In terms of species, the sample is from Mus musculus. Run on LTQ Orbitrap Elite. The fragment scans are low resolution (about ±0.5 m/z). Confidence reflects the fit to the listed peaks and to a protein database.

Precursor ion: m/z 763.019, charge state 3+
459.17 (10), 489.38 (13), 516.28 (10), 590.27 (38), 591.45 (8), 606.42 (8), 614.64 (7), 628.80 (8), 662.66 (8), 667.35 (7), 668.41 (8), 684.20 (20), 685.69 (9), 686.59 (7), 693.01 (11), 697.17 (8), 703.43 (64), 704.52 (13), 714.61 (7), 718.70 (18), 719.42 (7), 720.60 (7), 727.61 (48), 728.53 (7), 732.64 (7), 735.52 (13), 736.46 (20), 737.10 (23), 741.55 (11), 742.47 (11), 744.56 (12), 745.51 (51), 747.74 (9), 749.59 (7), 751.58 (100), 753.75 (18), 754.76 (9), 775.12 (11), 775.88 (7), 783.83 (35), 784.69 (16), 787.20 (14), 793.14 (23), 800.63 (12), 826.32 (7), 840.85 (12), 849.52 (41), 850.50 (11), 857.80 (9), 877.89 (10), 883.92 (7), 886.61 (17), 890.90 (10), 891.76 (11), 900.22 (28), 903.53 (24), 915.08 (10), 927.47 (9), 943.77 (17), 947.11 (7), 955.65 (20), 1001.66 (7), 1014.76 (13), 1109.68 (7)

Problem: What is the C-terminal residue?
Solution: Residue: lysine (K).

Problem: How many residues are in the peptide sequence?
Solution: Length: 22 residues.

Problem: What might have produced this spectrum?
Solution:
  [Ammonia-loss]-C[Carbamidomethyl]SGNGGGDVHQGFQSLLTEVNK (99%)

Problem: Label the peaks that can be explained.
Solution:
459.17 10 b5
489.38 13 y4
516.28 10 b6 or y9++
590.27 38 y5
591.45 8 y5 isotope
606.42 8 ?
614.64 7 ?
628.80 8 b13++
662.66 8 ?
667.35 7 ?
668.41 8 ?
684.20 20 ?
685.69 9 ?
686.59 7 ?
693.01 11 b14++
697.17 8 ?
703.43 64 y6
704.52 13 y6 isotope
714.61 7 ?
718.70 18 ?
719.42 7 ?
720.60 7 ?
727.61 48 ?
728.53 7 ?
732.64 7 ?
735.52 13 ?
736.46 20 b15++
737.10 23 ?
741.55 11 ?
742.47 11 ?
744.56 12 ?
745.51 51 ?
747.74 9 ?
749.59 7 ?
751.58 100 ?
753.75 18 ?
754.76 9 ?
775.12 11 ?
775.88 7 ?
783.83 35 b16-H2O++
784.69 16 ?
787.20 14 b9
793.14 23 b16++
800.63 12 y14++
826.32 7 ?
840.85 12 ?
849.52 41 b17++
850.50 11 ?
857.80 9 ?
877.89 10 ?
883.92 7 ?
886.61 17 y16++
890.90 10 ?
891.76 11 ?
900.22 28 b18++
903.53 24 y8
915.08 10 y17++
927.47 9 ?
943.77 17 y18++
947.11 7 ?
955.65 20 ?
1001.66 7 ?
1014.76 13 ?
1109.68 7 ?

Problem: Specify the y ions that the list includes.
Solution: y4, y5, y6, y8, y14, y16, y17 and y18.

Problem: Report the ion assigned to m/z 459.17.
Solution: m/z 459.17 corresponds to b5, i.e. the first 5 residues (CSGNG), charge 1+.

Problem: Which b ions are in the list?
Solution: b5, b9, b13, b14, b15, b16, b17 and b18.